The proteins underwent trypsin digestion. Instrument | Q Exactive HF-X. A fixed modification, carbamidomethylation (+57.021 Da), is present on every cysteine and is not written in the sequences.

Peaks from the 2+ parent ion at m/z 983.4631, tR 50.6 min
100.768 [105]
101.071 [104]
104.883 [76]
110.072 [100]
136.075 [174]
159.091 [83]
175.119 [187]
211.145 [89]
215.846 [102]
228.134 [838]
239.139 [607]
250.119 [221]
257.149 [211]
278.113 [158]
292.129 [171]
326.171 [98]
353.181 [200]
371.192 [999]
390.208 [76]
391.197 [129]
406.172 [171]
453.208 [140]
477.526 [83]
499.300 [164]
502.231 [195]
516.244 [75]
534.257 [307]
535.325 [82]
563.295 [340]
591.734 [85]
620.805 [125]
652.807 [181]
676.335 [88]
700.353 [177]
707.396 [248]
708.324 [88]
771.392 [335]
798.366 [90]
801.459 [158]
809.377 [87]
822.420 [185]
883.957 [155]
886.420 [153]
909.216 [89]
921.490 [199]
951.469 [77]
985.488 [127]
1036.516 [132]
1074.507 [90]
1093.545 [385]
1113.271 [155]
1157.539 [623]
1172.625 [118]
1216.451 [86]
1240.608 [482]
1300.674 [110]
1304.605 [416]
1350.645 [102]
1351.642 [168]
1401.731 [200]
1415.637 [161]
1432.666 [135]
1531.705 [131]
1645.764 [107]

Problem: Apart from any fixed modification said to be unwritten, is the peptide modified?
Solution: Yes, the peptide has acetylation on the N-terminus and oxidation on M15.

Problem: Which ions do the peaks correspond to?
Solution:
175.119 y1 +R
563.295 y5
700.353 y6 +H
771.392 y7 +A
886.420 y8 +D
985.488 y9 +V
1157.539 y11 +GD
1304.605 y12 +F
652.807 y12^2+
1432.666 y13 +Q
798.366 y14^2+ +Y
257.149 b2 +[+42.0106]-TI
371.192 b3 +N
534.257 b4 +Y
809.377 b6 +QF
499.300 y5-CH4SO
707.396 y7-CH4SO
822.420 y8-CH4SO
921.490 y9-CH4SO
1036.516 y10-CH4SO
1093.545 y11-CH4SO
1240.608 y12-CH4SO
620.805 y12-CH4SO^2+
1415.637 y13-NH3
708.324 y13-NH3^2+
1645.764 y15-CH4SO
239.139 b2-H2O
353.181 b3-H2O
516.244 b4-H2O
228.134 internal IN
250.119 internal NY-CO
278.113 internal NY
292.129 internal YQ
391.197 internal INY
406.172 internal NYQ
101.071 Imm-Q
110.072 Imm-H
136.075 Imm-Y

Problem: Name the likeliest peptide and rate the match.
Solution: {"[+42.0106]-TINYQFGDVDAHGAM[+15.9949]IR": 0.99}